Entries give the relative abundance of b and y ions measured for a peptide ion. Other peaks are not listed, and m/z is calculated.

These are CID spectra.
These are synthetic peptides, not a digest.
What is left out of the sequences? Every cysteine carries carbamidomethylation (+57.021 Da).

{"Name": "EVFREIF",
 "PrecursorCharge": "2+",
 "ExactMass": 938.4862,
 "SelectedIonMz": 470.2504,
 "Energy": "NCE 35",
 "masses": [166.0863, 229.1183, 279.1703, 387.7109, 405.7291, 408.2129, 564.3140, 661.3304, 711.3824, 774.4145],
 "heights": [100.0, 6.2, 6.2, 12.5, 2.1, 4.2, 6.2, 4.2, 27.1, 50.0],
 "ann": ["y1", "b2", "y2", "b6++", "y6++", "y3", "y4", "b5", "y5", "b6"]}

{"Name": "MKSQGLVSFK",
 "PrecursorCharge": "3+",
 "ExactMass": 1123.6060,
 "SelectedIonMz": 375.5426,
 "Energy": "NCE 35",
 "masses": [130.5750, 147.1128, 191.1103, 240.6445, 260.1427, 294.1812, 297.1865, 323.1731, 325.6972, 347.1747, 381.2133, 389.7265, 416.2233, 433.2425, 475.2333, 480.2816, 489.7575, 497.2900, 532.2548, 593.3657, 645.3389, 650.3872],
 "heights": [5.0, 7.0, 3.0, 22.0, 5.0, 6.0, 6.0, 21.0, 3.0, 4.0, 32.0, 5.0, 2.0, 10.0, 4.0, 100.0, 15.0, 96.0, 8.0, 4.0, 13.0, 15.0],
 "ann": ["b2++", "y1", "y3++", "y4++", "b2", "y2", "y5++", "b6++", "y6++", "b3", "y3", "y7++", "b8++", "y8++", "b4", "y4", "b9++", "y9++", "b5", "y5", "b6", "y6"]}

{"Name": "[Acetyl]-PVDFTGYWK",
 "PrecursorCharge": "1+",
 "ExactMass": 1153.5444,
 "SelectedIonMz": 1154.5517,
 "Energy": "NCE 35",
 "masses": [333.1921, 354.1660, 496.2554, 501.2344, 553.2769, 602.2820, 654.3246, 659.3035, 801.3930, 822.3668, 916.4199, 1008.4462, 1015.4883],
 "heights": [9.0, 51.0, 17.0, 74.0, 44.0, 30.0, 39.0, 22.0, 100.0, 16.0, 47.0, 58.0, 2.0],
 "ann": ["y2", "b3", "y3", "b4", "y4", "b5", "y5", "b6", "y6", "b7", "y7", "b8", "y8"]}

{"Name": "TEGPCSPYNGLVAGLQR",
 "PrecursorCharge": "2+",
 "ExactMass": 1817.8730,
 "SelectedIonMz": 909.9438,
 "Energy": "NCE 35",
 "masses": [303.1775, 407.2507, 416.2616, 473.2831, 544.3202, 545.2025, 632.2344, 643.3886, 756.4727, 766.3879, 794.8987, 813.4941, 859.4200, 892.3505, 927.5370, 1006.3935, 1063.4149, 1090.6003, 1176.4990, 1187.6531, 1274.6852, 1275.5674, 1346.6045, 1434.7158, 1516.7101, 1588.7900, 1644.7687],
 "heights": [3.0, 1.0, 2.0, 18.0, 37.0, 6.0, 4.0, 22.0, 5.0, 30.0, 100.0, 21.0, 2.0, 12.0, 11.0, 4.0, 2.0, 4.0, 5.0, 69.0, 19.0, 18.0, 7.0, 1.0, 4.0, 1.0, 4.0],
 "ann": ["y2", "y8++", "y3", "y4", "y5", "b5", "b6", "y6", "y7", "y14++", "y15++", "y8", "y16++", "b8", "y9", "b9", "b10", "y10", "b11", "y11", "y12", "b12", "b13", "y13", "b15", "y15", "b16"]}

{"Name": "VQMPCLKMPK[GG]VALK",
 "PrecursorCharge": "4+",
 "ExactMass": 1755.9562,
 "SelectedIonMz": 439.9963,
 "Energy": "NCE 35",
 "masses": [147.1128, 228.1343, 260.1969, 331.2340, 359.1747, 385.2502, 429.2222, 430.3024, 450.7704, 456.2275, 466.9368, 476.2504, 494.7425, 499.9295, 510.6170, 514.8179, 537.6241, 543.2689, 553.3032, 571.3599, 616.2582, 651.3752, 699.9016, 729.3422],
 "heights": [3.0, 14.0, 8.0, 15.0, 4.0, 4.0, 2.0, 16.0, 2.0, 2.0, 29.0, 8.0, 4.0, 6.0, 100.0, 10.0, 9.0, 18.0, 5.0, 11.0, 3.0, 4.0, 12.0, 1.0],
 "ann": ["y1", "b2", "y2", "y3", "b3", "y6++", "b7++", "y4", "y7++", "b4", "y11+++", "b11+++", "b8++", "b12+++", "y12+++", "y8++", "b13+++", "b9++", "y13+++", "y9++", "b5", "y10++", "y11++", "b6"]}

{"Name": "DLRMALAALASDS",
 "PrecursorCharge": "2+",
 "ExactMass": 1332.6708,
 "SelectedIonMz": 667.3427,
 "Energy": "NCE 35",
 "masses": [221.0768, 308.1089, 379.1460, 385.2194, 421.7313, 478.2733, 492.2300, 513.7919, 516.2599, 553.2872, 557.3079, 563.2672, 587.2970, 609.8292, 614.8214, 634.3043, 700.3810, 747.3883, 771.4182, 818.4254, 842.4553, 949.4659, 955.5394, 1026.5764, 1105.5670, 1113.6085],
 "heights": [6.0, 12.0, 30.0, 4.0, 5.0, 36.0, 40.0, 71.0, 4.0, 4.0, 38.0, 26.0, 13.0, 6.0, 32.0, 23.0, 28.0, 10.0, 42.0, 4.0, 82.0, 2.0, 100.0, 58.0, 2.0, 12.0],
 "ann": ["y2", "y3", "y4", "b3", "b8++", "b9++", "y5", "b10++", "b4", "y11++", "b11++", "y6", "b5", "y12++", "b12++", "y7", "b6", "y8", "b7", "y9", "b8", "y10", "b9", "b10", "y11", "b11"]}

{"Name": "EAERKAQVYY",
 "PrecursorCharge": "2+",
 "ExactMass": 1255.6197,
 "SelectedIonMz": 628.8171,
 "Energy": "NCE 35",
 "masses": [182.0812, 201.0870, 330.1296, 343.1850, 345.1445, 407.2143, 444.2129, 456.7485, 464.2560, 486.2307, 538.2802, 564.2958, 572.2715, 614.3256, 643.3086, 685.3628, 771.4036, 813.4213, 912.4897, 927.5047, 1056.5472, 1075.5531],
 "heights": [3.0, 3.0, 4.5, 4.5, 64.2, 4.5, 9.0, 17.9, 20.9, 17.9, 100.0, 31.3, 19.4, 19.4, 4.5, 25.4, 6.0, 52.2, 91.1, 11.9, 1.5, 4.5],
 "ann": ["y1", "b2", "b3", "b6++", "y2", "b7++", "y3", "b8++", "y7++", "b4", "b9++", "y9++", "y4", "b5", "y5", "b6", "y6", "b7", "b8", "y7", "y8", "b9"]}